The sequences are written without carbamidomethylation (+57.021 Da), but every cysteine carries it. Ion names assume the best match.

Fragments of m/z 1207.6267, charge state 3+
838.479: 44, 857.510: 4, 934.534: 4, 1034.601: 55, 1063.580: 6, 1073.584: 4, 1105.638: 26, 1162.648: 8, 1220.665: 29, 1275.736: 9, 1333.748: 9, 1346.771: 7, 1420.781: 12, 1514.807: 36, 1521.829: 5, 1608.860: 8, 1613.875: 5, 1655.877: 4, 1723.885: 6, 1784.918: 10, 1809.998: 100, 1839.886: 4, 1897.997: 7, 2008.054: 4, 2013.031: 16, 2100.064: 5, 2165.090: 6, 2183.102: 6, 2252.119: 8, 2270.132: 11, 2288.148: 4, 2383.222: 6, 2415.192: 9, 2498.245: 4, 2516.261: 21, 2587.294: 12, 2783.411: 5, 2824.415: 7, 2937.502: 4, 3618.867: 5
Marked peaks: y8 at 838.48 | y10 +PV at 1034.60 | y11 +A at 1105.64 | y12 +D at 1220.67 | y13 +I at 1333.75 | y14 +S at 1420.78 | y15 +T at 1521.83 | y16 +S at 1608.86 | y17 +D at 1723.89 | y27 at 2824.42 | y28 +L at 2937.50 | b9 at 934.53 | b10 +E at 1063.58 | b11 +V at 1162.65 | b12 +I at 1275.74 | b13 +A at 1346.77 | b16 +GHD at 1655.88 | b17 +E at 1784.92 | b18 +L at 1898.00 | b19 +D at 2013.03 | b20 +S at 2100.06 | b22 +TS at 2288.15 | b24 +ID at 2516.26 | b25 +A at 2587.29 | b27 +PV at 2783.41 | b21-H2O at 2183.10 | b22-H2O at 2270.13 | b23-H2O at 2383.22 | b24-H2O at 2498.25
Matches: {"TVLDAALLHEVIAGHDELDSTSIDAPVPPVVEAAR": "almost certain, 99%"}
Modifications: none
Chemical formula: C159H258N42O54
Intensity explained: 66%
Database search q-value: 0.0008
Protein's organism: Streptomyces rimosus
Order not fixed by the main ion series: T1-L7, G14-D16, P26-V27, P28-R35

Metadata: The material is from Streptomyces rimosus subsp. rimosus. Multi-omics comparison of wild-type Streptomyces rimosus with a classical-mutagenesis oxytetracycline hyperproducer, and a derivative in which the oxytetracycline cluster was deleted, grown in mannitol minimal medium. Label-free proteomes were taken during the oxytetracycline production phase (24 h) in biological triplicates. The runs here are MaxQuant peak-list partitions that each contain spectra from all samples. Sample details: material: cells. The sample was digested using trypsin. Instrument = Q Exactive HF. Processing: isotope clusters collapsed and converted to charge 1; other peaks left as measured.